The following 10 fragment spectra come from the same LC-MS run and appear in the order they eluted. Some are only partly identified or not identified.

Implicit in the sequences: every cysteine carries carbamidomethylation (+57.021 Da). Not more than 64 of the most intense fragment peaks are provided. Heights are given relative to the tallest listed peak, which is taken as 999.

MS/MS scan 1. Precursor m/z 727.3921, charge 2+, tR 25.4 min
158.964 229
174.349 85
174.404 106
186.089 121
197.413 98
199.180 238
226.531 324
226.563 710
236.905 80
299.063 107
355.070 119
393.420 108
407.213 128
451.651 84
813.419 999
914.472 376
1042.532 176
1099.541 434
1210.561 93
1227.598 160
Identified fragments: 813.419: y8 | 407.213: y8 2+ | 914.472: y9 +T | 1042.532: y10 +Q | 1099.541: y11 +G | 1227.598: y12 +Q | 1210.561: y12-NH3 | 199.180: a2
Best candidate: LLQGQTPEAQAAAR
Conf.: 90%
Elemental formula: C61H104N20O21; Mass error: +0.8 ppm

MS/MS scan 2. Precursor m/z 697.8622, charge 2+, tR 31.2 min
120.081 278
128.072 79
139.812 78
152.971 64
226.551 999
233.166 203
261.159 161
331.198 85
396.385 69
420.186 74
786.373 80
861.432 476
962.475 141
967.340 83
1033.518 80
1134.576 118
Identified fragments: 331.198: y3 +PSK | 861.432: y9 | 962.475: y10 +T | 1033.518: y11 +A | 1134.576: y12 +T | 261.159: b2 +FL | 233.166: a2 | 120.081: immonium F
Best candidate: FLTATPTSASSPSK
Conf.: 90%
Elemental formula: C61H99N15O22; Mass error: +0.7 ppm

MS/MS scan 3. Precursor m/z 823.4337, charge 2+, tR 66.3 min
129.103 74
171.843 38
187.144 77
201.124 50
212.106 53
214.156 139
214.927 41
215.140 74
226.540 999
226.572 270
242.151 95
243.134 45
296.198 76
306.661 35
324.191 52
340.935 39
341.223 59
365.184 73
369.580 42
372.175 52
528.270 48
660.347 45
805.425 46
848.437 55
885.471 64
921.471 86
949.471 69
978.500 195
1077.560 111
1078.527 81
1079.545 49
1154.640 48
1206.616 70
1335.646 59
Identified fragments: 365.184: y3 +M(+15.99)AK | 848.437: y8 | 949.471: y9 +T | 1078.527: y10 +E | 242.151: b2 +QL | 341.223: b3 +V | 129.103: y1-H2O | 201.124: y2-NH3 | 324.191: b3-NH3 | 214.156: a2
Best candidate: QLVNLETALNNAM(+15.99)AK
Conf.: 90%
Elemental formula: C69H120N20O24S; Mass error: +1.4 ppm

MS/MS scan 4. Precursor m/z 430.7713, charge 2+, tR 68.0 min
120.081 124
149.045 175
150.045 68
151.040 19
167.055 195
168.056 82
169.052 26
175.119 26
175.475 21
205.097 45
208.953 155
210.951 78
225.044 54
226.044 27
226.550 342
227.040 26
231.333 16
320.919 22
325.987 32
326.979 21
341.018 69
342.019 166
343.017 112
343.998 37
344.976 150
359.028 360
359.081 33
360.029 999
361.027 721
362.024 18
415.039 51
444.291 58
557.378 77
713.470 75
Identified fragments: 175.119: y1 +R | 444.291: y4 +GLV | 557.378: y5 +L | 713.470: y7 +GV | 205.097: b2 +FG | 120.081: immonium F
Best candidate: FGVLGLVR
Conf.: 90%
Elemental formula: C41H69N11O9; Mass error: +0.1 ppm

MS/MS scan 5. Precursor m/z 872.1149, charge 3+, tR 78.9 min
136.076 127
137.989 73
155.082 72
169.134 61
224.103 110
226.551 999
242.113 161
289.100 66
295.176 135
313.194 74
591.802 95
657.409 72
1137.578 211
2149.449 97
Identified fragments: 657.409: y6 | 1137.578: y21 2+ | 155.082: b2 +GP | 242.113: b3 +S | 224.103: b3-H2O | 136.076: immonium Y
Best candidate: GPSVPVDTACSSTLYATHLAVQALR
Conf.: 60%

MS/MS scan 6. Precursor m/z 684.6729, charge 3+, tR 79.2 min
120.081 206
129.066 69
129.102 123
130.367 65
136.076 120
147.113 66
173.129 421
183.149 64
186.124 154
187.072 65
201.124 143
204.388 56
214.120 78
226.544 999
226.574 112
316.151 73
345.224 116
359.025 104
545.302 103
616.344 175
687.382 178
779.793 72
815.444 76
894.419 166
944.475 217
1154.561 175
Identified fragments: 345.224: y3 +GLR | 545.302: y5 +AE | 616.344: y6 +A | 687.382: y7 +A | 815.444: y8 +Q | 944.475: y9 +E | 201.124: b2 +SL | 316.151: b3 +D | 173.129: a2 | 214.120: internal-AAA | 136.076: immonium Y
Best candidate: SLDYDKLMAAEQAAAEGLR
Conf.: 90%
Elemental formula: C87H142N24O31S; Mass error: -1.2 ppm

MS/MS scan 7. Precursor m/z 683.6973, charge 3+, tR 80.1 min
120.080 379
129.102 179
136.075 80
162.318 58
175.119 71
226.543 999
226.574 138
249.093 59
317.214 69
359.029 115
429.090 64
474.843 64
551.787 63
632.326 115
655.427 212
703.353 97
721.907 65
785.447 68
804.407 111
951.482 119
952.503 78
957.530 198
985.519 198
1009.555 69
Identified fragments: 317.214: y3 +VAK | 632.326: y6 +DEA | 703.353: y7 +A | 804.407: y8 +T | 951.482: y9 +F | 785.447: b7 | 985.519: b9 +AE | 129.102: y1-H2O | 957.530: a9 | 120.080: immonium F
Best candidate: KTLDLVDAEIFTADEAVAK
Conf.: 90%
Elemental formula: C91H149N21O32; Mass error: +1.1 ppm

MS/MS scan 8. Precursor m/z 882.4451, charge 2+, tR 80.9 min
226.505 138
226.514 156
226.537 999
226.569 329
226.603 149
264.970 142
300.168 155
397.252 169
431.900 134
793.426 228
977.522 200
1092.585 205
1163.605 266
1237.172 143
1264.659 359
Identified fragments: 793.426: y7 | 977.522: y9 +AL | 1092.585: y10 +D | 1163.605: y11 +A | 1264.659: y12 +T
Best candidate: AGEELTADALGIVGYER
Conf.: 90%
Elemental formula: C76H122N20O28; Mass error: +1.1 ppm

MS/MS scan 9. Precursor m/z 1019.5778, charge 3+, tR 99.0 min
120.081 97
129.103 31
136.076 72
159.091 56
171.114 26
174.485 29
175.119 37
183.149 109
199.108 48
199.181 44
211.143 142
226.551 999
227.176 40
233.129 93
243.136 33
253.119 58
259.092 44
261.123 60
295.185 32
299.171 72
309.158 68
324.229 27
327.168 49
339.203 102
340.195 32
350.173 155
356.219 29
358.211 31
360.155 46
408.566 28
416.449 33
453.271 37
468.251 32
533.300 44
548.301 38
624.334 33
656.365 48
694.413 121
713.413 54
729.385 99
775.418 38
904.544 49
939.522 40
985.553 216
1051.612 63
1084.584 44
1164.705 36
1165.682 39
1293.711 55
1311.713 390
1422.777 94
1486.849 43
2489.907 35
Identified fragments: 533.300: y5 | 775.418: y7 +EI | 985.553: y9 +PL | 1311.713: y12 +PTQ | 656.365: y12 2+ | 227.176: b2 +LL | 356.219: b3 +E | 453.271: b4 +P | 694.413: b6 +LQ | 904.544: b8 +PL | 1051.612: b9 +F | 1164.705: b10 +I | 1422.777: b12 +EE | 129.103: y1-H2O | 548.301: y10-H2O 2+ | 1293.711: y12-H2O | 199.181: a2 | 309.158: internal-PTQ-H2O | 324.229: internal-PLL | 327.168: internal-PTQ | 339.203: internal-PLQ | 358.211: internal-PLF | 729.385: internal-PLFIEE | 120.081: immonium F
Best candidate: LLEPLQPLFIEEPLLPTQPLEIADLSK
Conf.: 90%
Elemental formula: C144H234N30O42; Mass error: +0.6 ppm

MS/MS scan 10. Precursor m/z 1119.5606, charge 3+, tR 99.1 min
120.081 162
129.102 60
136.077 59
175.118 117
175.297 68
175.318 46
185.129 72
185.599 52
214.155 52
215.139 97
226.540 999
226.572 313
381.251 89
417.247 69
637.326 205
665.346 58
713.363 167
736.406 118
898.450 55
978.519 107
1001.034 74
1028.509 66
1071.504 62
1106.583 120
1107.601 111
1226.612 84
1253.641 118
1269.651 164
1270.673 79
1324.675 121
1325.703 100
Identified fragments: 175.118: y1 +R | 417.247: y3 +LE | 637.326: y5 +GY | 736.406: y6 +V | 978.519: y8 +EI | 1106.583: y9 +Q | 1253.641: y10 +F | 1324.675: y11 +A | 185.129: b2 +IA | 381.251: b4-H2O | 120.081: immonium F | 136.077: immonium Y
Best candidate: IALTIVDTPGFGDNIDNEFAFQEIVGYLER
Conf.: 90%
Elemental formula: C153H230N36O49; Mass error: -0.4 ppm

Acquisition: organism=Fomitopsis pinicola. The digestion used trypsin. The spectra were recorded on Orbitrap Exploris 480.